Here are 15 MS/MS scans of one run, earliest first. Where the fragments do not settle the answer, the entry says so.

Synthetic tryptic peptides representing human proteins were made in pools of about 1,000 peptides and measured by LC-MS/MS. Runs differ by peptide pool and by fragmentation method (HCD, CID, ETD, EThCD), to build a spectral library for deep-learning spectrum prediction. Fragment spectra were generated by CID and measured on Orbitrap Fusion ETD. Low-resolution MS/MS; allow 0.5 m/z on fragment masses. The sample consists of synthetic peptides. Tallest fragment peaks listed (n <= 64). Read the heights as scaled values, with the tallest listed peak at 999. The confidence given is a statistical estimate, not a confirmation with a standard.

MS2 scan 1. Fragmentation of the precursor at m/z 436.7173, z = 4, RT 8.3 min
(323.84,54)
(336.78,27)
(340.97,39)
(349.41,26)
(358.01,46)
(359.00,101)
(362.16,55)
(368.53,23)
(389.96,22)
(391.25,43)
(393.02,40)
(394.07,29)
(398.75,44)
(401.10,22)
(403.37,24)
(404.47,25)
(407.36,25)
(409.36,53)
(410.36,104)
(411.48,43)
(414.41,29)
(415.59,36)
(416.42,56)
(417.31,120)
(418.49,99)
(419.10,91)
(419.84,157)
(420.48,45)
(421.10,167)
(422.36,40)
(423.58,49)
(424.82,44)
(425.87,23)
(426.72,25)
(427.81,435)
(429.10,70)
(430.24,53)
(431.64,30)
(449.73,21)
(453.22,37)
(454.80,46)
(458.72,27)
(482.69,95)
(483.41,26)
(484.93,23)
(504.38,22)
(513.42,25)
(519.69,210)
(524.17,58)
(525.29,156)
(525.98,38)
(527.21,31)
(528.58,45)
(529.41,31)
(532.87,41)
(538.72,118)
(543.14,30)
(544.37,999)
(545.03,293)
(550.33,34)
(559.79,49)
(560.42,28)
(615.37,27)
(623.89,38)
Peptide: LGQAKQAAHEC(cam)STSQK (almost certain, 99%)
Identified fragments:
544.37,y15+++
427.81,b12+++
482.69,y13+++
362.16,y3+
550.33,y5+

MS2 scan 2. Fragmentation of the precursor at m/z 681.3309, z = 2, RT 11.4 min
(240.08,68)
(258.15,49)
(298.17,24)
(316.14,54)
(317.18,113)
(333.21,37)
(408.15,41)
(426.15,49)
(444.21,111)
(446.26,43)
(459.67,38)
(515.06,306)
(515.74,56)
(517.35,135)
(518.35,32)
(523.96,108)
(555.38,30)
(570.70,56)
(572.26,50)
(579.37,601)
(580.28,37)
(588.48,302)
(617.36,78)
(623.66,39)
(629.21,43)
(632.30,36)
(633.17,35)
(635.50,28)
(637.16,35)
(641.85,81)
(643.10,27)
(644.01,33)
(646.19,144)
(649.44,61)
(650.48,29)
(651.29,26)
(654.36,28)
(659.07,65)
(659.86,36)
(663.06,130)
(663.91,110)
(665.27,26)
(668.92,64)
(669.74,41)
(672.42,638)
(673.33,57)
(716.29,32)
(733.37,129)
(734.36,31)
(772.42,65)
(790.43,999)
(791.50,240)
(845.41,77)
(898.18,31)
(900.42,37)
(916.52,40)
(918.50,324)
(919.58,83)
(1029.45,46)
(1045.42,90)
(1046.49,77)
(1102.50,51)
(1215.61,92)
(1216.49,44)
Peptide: ADEQKGSEAEGLK (almost certain, 99%)
Identified fragments:
790.43,y8+
672.42,precursor-H2O++
579.37,y11-H2O++
918.50,y9+
588.48,y11++
791.50,y8+ 13C
646.19,y12++ or y6+
517.35,y5+
733.37,y7+
317.18,y3+
444.21,b4+
523.96,y10++
1215.61,b12+
1045.42,b10+
919.58,y9+ 13C
845.41,b8+
772.42,y8-H2O+
316.14,b3+
1102.50,b11+
572.26,b5+
426.15,b4-H2O+
1029.45,y10-NH3+
1216.49,b12+ 13C
446.26,y4+
629.21,b6+
916.52,b9+
900.42,y9-H2O+
518.35,y5+ 13C
716.29,b7+
734.36,y7+ 13C
555.38,b5-NH3+
298.17,b3-H2O+

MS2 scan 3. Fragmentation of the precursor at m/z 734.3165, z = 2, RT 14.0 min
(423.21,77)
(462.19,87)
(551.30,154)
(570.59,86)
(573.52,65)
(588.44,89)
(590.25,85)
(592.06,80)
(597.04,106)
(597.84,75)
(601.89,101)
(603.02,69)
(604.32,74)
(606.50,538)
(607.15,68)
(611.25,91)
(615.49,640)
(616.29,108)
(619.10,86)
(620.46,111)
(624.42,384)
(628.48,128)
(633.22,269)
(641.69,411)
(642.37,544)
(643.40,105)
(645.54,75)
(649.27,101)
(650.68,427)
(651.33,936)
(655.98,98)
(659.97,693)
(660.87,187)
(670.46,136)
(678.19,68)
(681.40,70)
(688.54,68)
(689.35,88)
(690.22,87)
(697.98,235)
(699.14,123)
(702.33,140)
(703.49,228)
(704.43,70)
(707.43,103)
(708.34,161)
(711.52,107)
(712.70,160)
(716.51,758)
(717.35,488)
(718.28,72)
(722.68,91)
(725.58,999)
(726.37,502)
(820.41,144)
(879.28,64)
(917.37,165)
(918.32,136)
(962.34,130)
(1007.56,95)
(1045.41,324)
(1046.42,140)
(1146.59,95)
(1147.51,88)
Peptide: ASASGHM(ox)STAQTTAM (about even, 60%)
Identified fragments:
725.58,precursor-H2O++
659.97,b14++
624.42,b13++
1045.41,b11+
917.37,b10+
551.30,y5+
1046.42,b11+ 13C
1146.59,b12+
1147.51,b12+ 13C
423.21,y4+
604.32,y6-H2O+

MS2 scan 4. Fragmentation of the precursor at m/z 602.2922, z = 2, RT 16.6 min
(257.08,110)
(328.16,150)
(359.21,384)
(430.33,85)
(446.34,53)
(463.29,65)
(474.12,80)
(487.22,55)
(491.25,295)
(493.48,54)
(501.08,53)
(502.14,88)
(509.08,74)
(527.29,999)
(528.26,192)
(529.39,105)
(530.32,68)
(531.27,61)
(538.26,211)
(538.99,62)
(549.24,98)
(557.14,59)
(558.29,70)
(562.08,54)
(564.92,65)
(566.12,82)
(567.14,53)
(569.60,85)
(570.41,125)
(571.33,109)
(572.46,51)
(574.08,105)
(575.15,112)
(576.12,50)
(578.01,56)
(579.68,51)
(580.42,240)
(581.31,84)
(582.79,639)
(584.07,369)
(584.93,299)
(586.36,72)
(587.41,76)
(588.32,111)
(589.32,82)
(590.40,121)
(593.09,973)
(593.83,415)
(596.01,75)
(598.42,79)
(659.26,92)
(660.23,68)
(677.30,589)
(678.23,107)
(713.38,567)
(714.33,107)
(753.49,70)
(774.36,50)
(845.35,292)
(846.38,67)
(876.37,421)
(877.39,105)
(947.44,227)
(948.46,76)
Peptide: QQAYDAPAPSR (almost certain, 99%)
Identified fragments:
527.29,y5+
593.09,precursor-H2O++
677.30,b6+
713.38,y7+
876.37,y8+
359.21,y3+
491.25,b4+
845.35,b8+
947.44,y9+
538.26,y10++
528.26,y5+ 13C
328.16,b3+
588.32,b5-H2O+
257.08,b2+
678.23,b6+ 13C
714.33,y7+ 13C
877.39,y8+ 13C
659.26,b6-H2O+
430.33,y4+
598.42,y6+
948.46,y9+ 13C
846.38,b8+ 13C
463.29,a4+
774.36,b7+

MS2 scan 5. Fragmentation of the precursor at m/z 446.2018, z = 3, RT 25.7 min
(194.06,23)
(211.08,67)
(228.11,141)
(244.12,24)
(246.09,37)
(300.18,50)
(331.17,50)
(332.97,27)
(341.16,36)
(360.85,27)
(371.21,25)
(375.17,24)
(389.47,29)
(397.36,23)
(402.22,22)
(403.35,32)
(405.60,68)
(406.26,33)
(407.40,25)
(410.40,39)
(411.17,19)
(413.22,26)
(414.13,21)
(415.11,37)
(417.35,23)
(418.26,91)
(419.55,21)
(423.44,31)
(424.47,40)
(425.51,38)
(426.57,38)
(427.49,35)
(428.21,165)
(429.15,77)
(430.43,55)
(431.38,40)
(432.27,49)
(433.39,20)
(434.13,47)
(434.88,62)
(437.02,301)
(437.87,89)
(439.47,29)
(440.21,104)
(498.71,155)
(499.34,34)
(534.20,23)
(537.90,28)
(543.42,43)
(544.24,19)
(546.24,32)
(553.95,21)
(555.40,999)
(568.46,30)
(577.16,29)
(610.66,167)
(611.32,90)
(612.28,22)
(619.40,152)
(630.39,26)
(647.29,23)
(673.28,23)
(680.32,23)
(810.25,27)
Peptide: VQLWHEEDSGH (almost certain, 99%)
Identified fragments:
555.40,y9++
610.66,y10-H2O++ or y10-NH3++
498.71,y8++
619.40,y10++
228.11,b2+
440.21,precursor-H2O+++
300.18,y3+
415.11,y4+
341.16,b3+
810.25,y7+
673.28,y6+
544.24,y5+

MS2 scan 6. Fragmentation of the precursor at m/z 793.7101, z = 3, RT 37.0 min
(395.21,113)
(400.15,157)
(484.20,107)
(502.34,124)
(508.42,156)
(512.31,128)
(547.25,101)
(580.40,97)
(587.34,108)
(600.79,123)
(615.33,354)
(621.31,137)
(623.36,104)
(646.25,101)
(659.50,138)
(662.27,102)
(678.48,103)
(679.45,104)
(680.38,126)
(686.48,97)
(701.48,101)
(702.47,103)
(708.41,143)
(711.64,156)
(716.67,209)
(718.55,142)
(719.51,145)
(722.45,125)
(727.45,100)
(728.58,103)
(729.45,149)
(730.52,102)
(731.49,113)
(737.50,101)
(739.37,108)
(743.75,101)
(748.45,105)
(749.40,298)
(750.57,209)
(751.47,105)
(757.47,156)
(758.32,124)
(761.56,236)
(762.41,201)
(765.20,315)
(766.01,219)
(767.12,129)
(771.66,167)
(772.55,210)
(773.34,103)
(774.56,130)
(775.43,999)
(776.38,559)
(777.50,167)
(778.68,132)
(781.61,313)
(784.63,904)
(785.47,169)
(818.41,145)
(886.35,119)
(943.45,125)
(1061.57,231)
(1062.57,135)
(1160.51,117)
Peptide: HGSQNNTFGFQVGSVVQFHC(cam)K with an M+1 precursor (highly likely, 90%)
Identified fragments:
1061.57,y9+
719.51,y5+
818.41,y6+
718.55,y12++
659.50,b12++
621.31,b6-NH3+
1062.57,y9+ 13C
943.45,b9+
886.35,b8+
1160.51,y10+
731.49,b14++
739.37,b7+

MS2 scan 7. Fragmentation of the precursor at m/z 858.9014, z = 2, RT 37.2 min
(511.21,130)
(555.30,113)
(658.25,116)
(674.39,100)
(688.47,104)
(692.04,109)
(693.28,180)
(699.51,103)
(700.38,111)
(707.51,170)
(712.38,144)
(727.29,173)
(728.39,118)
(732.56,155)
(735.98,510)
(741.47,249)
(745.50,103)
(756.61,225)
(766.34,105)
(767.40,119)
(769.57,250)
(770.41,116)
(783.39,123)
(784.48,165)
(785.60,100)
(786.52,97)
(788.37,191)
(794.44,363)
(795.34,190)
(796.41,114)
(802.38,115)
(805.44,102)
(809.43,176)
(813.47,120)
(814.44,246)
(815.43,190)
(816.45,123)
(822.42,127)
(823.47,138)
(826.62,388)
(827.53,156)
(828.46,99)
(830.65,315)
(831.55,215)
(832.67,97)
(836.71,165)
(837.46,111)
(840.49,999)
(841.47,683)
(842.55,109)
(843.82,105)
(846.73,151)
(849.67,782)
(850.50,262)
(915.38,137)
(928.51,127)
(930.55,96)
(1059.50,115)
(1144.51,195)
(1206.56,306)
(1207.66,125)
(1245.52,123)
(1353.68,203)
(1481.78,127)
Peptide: VFGPATTQKEFFQGC(cam) (highly likely, 90%)
Identified fragments:
849.67,precursor-H2O++
735.98,y13++
1206.56,b11+
1353.68,b12+
1144.51,y9+
809.43,y14++
707.51,y12++
784.48,b8-H2O+
915.38,y7+
511.21,y4+
1481.78,b13+
1207.66,b11+ 13C
1245.52,y10+
658.25,y5+
1059.50,b10+
802.38,b8+
555.30,b6-H2O+
785.60,b8-H2O+ 13C
674.39,b7+
930.55,b9+

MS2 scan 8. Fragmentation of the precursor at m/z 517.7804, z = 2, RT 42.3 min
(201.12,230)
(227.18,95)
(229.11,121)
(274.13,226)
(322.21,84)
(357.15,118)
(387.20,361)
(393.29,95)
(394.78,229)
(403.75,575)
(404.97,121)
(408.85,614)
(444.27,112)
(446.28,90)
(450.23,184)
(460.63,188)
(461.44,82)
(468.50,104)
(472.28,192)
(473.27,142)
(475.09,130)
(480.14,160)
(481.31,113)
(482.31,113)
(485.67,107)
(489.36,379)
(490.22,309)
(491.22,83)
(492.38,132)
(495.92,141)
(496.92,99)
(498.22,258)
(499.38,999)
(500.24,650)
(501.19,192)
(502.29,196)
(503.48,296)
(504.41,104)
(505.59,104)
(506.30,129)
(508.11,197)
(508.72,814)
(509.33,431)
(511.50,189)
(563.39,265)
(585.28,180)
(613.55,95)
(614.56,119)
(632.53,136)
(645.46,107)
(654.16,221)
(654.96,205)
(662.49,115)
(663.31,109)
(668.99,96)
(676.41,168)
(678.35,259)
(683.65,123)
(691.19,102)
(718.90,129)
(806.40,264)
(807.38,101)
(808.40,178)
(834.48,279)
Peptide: DIQDLKFGV (almost certain, 99%)
Identified fragments:
508.72,precursor-H2O++
403.75,y7++
563.39,y5+
806.40,y7+
678.35,y6+
201.12,a2+
472.28,b4+
450.23,y4+
585.28,b5+
229.11,b2+
357.15,b3+
807.38,y7+ 13C
322.21,y3+

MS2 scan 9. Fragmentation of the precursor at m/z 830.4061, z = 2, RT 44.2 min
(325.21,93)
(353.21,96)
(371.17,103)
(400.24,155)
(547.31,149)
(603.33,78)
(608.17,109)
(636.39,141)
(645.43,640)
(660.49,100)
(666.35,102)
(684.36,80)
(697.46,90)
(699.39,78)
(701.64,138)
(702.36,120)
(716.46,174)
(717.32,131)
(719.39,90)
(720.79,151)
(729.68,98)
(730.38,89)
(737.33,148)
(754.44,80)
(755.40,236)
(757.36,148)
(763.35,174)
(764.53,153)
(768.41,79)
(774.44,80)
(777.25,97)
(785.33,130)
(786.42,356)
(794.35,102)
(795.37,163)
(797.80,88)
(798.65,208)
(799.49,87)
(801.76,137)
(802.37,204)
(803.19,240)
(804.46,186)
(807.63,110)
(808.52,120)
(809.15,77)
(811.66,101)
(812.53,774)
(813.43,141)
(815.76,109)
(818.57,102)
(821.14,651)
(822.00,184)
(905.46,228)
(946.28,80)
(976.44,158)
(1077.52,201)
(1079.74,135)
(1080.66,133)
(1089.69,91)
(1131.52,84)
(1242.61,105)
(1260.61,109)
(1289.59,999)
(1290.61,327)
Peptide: EQIPDTATGSIFFPH (almost certain, 99%)
Identified fragments:
1289.59,y12+
821.14,precursor-H2O++
645.43,y12++
786.42,y7-H2O+
1290.61,y12+ 13C
755.40,b7+
905.46,y8+
1077.52,y10+
804.46,y7+
976.44,y9+
400.24,y3+
547.31,y4+
737.33,b7-H2O+
1260.61,b12+
1242.61,b12-H2O+
371.17,b3+
666.35,b6-H2O+
660.49,y5+
353.21,b3-H2O+
684.36,b6+

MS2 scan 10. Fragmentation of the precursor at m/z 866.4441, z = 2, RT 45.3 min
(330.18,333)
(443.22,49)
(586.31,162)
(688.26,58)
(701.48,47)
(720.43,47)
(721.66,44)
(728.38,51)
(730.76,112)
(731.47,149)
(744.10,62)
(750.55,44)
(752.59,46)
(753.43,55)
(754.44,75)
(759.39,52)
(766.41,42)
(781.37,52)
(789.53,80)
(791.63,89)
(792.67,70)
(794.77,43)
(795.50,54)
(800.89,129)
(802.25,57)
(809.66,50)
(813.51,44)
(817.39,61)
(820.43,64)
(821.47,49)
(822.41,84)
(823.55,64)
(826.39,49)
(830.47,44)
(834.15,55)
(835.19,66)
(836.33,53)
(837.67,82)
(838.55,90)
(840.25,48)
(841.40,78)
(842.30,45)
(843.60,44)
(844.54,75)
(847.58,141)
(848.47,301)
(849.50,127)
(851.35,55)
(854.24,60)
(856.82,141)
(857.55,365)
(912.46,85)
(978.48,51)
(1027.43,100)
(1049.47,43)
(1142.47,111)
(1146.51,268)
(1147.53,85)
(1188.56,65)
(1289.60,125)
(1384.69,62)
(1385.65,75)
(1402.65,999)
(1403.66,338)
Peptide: ITKNEPASADDFLPTL (almost certain, 99%)
Identified fragments:
1402.65,b13+
857.55,precursor-H2O++
1403.66,b13+ 13C
330.18,y3+
1146.51,y11+
586.31,b5+
800.89,b15++ or y15-H2O++
1289.60,b12+
1142.47,b11+
1027.43,b10+
912.46,b9+
1147.53,y11+ 13C
841.40,b8+
754.44,b7+
1385.65,b13-NH3+
820.43,y7+
1384.69,b13-H2O+
759.39,y14++
978.48,y9+
443.22,y4+
842.30,b8+ 13C
813.51,a8+
1049.47,y10+

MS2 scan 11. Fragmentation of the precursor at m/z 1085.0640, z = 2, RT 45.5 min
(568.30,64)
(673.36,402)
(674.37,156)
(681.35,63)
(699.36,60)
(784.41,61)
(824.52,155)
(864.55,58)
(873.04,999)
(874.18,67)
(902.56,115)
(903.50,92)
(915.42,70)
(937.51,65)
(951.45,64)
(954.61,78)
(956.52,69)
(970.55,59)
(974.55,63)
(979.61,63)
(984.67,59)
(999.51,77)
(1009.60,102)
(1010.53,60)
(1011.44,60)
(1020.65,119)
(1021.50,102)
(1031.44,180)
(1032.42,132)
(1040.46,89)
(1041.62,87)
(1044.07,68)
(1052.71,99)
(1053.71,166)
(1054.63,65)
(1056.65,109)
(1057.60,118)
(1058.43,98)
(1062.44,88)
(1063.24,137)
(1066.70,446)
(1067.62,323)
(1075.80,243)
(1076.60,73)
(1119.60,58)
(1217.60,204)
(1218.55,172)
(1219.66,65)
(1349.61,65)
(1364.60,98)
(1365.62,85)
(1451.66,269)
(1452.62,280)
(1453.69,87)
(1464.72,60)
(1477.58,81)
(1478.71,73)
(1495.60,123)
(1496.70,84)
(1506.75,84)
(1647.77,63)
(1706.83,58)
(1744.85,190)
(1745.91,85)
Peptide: PVVEPPPFSGSDLC(cam)VAGVSVR (highly likely, 90%)
Identified fragments:
873.04,y17++
1744.85,y17+
824.52,y16++
1057.60,y10-H2O+
1058.43,y10-H2O+ 13C
1745.91,y17+ 13C
937.51,y18++
1647.77,y16+
979.61,a10+
699.36,b7-NH3+
1464.72,b14-H2O+

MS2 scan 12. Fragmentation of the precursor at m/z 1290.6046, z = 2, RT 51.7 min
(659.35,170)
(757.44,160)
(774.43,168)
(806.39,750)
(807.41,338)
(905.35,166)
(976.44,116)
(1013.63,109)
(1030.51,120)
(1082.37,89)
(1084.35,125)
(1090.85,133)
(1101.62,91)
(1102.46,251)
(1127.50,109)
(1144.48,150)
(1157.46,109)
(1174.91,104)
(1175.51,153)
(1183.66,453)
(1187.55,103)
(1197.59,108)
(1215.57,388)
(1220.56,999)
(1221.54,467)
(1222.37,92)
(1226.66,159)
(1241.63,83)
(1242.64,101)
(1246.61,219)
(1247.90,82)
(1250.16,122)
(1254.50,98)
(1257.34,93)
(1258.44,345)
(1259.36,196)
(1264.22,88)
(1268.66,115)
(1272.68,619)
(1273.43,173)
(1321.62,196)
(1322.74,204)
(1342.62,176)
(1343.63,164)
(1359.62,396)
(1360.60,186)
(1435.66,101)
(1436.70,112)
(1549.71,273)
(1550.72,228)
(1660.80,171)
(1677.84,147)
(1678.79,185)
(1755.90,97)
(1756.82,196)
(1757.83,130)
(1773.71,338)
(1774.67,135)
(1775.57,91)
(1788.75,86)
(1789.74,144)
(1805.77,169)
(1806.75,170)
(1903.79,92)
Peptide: NVWFNIQQNNTPM(ox)AVFFDYSK with an M+1 precursor (about even, 55%); alternatively NVWFNIQQNN(deam)TPM(ox)AVFFDYSK (less likely, 35%); alternatively NVWFNIQQN(deam)NTPM(ox)AVFFDYSK (less likely, 5%)
Deamidation and a 13C precursor both add about 1 Da.
Identified fragments (best match):
1220.56,y10+
806.39,y6+
1221.54,y10+ 13C
1183.66,y19++
1359.62,b11+
1258.44,b10+
807.41,y6+ 13C
1773.71,b15+
1549.71,y13+
1550.72,y13+ 13C
1322.74,y11+ 13C
1756.82,b15-NH3+
1321.62,y11+
1259.36,b10+ 13C
1360.60,b11+ 13C
1678.79,y14+ 13C
1342.62,b11-NH3+
1806.75,y15+ 13C
659.35,y5+
1805.77,y15+
774.43,b6+
905.35,y7+
1343.63,b11-NH3+ 13C
757.44,b6-NH3+
1144.48,b9+
1677.84,y14+
1774.67,b15+ 13C
1757.83,b15-NH3+ 13C
1030.51,b8+
976.44,y8+
1436.70,y12+ 13C
1127.50,b9-NH3+
1435.66,y12+
1755.90,b15-H2O+
1903.79,b16-NH3+
1788.75,y15-NH3+
1241.63,b10-NH3+

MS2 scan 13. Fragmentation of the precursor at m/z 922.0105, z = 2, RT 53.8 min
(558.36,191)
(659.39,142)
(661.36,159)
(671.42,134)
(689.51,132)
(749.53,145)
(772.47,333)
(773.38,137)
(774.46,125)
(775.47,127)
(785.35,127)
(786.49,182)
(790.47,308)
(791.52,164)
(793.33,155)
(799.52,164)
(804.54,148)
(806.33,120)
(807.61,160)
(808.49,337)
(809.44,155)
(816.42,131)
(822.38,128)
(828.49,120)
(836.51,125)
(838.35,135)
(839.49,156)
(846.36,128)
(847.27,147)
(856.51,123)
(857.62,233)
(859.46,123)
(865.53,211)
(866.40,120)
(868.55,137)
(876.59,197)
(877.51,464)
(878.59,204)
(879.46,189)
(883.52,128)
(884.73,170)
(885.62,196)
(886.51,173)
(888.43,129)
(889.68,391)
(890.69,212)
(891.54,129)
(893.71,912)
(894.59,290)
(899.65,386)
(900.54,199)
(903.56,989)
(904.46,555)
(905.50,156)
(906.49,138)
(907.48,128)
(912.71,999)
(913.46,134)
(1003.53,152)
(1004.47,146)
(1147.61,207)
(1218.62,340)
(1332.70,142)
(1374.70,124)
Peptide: EIIGLVAEEDLQSLSVK (about even, 45%)
Identified fragments:
912.71,precursor-H2O++
889.68,y8+
1218.62,y11+
857.62,y16++
890.69,y8+ 13C
1147.61,y10+
661.36,y6+
659.39,y12++

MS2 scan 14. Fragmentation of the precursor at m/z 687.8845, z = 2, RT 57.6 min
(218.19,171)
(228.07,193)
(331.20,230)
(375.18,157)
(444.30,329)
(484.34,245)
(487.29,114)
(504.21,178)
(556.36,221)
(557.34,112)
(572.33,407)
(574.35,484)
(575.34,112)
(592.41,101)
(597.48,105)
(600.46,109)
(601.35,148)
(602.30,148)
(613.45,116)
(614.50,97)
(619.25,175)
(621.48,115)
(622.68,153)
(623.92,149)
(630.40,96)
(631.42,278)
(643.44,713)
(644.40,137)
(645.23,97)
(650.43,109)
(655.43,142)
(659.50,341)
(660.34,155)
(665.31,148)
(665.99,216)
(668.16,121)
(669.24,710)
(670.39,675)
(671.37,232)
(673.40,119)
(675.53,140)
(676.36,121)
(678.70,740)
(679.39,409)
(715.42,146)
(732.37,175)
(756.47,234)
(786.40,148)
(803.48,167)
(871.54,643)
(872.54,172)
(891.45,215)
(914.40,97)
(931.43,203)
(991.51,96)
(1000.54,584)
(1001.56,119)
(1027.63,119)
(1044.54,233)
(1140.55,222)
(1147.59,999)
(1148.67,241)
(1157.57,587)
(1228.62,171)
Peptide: LNFEDLAQLLAK (almost certain, 99%)
Identified fragments:
1147.59,y10+
678.70,precursor-H2O++
643.44,y6+
871.54,y8+
1157.57,b10+
1000.54,y9+
574.35,y10++
572.33,y5+
444.30,y4+
631.42,y11++
1148.67,y10+ 13C
756.47,y7+
1044.54,b9+
331.20,y3+
1140.55,b10-NH3+
931.43,b8+
228.07,b2+
504.21,b4+
732.37,b6+
619.25,b5+
872.54,y8+ 13C
218.19,y2+
1228.62,b11+
803.48,b7+
375.18,b3+
602.30,b5-NH3+
786.40,b7-NH3+
644.40,y6+ 13C
1001.56,y9+ 13C
487.29,b4-NH3+
914.40,b8-NH3+

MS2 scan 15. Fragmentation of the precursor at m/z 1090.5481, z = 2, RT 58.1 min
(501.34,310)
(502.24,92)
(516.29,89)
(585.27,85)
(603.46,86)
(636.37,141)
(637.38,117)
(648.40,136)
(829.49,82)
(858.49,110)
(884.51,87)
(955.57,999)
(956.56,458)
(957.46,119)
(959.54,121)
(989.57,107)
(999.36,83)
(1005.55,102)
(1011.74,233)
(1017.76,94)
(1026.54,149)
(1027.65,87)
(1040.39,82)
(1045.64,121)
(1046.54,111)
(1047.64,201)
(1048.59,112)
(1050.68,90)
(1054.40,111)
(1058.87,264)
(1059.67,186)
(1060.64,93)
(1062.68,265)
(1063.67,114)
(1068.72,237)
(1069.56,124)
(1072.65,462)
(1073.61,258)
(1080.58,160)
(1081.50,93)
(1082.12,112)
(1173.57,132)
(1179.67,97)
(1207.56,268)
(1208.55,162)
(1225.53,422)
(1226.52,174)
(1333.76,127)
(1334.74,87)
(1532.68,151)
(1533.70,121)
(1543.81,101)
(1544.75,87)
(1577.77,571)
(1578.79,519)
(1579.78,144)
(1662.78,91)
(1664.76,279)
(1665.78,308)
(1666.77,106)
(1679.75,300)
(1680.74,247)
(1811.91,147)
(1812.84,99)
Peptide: GPTIFSPFC(cam)SMPPLFPTVGK (highly likely, 90%)
Identified fragments:
955.57,y9+
1577.77,y14+
1578.79,y14+ 13C
956.56,y9+ 13C
1225.53,b11+
501.34,y5+
1665.78,y15+ 13C
1679.75,b15+
1664.76,y15+
1207.56,b11-H2O+
1680.74,b15+ 13C
1226.52,b11+ 13C
1208.55,b11-H2O+ 13C
1532.68,b14+
1811.91,y16+
648.40,y6+
1173.57,y11+
1333.76,y12+
1533.70,b14+ 13C
858.49,y8+
1812.84,y16+ 13C
502.24,y5+ 13C
516.29,b5+
1334.74,y12+ 13C
585.27,b6-H2O+
829.49,b8-H2O+